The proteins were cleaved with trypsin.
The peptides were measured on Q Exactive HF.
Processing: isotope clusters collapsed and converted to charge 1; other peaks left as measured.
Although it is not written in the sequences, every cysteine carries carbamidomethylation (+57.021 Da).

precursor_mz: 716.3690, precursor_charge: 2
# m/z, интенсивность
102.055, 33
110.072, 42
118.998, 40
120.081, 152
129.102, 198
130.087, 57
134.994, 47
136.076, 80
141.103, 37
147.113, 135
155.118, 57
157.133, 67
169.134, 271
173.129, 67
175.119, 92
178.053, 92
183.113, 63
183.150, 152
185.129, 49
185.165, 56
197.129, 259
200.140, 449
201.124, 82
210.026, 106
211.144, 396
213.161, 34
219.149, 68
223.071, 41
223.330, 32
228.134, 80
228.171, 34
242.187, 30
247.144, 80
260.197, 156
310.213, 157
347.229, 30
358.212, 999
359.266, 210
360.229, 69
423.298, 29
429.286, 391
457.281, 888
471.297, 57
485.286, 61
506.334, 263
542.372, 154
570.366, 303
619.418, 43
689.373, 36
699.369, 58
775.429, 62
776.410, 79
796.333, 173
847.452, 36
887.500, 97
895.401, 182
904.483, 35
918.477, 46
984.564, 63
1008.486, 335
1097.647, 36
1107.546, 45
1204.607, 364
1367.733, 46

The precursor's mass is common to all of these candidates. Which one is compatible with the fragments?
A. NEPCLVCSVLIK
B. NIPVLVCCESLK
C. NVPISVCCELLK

Option B. b and y ion matches: 2 for A, 9 for B and 3 for C.

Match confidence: near certain
Fragment annotation:
* 147.113 = y1
* 260.197 = y2
* 347.229 = y3
* 796.333 = y6
* 895.401 = y7
* 1008.486 = y8
* 1107.546 = y9
* 1204.607 = y10
* 228.134 = b2
* 129.102 = y1-18
* 130.087 = y1-17
* 242.187 = y2-18
* 200.140 = a2
* 310.213 = internal IPV
* 423.298 = internal IPVL
* 102.055 = E immonium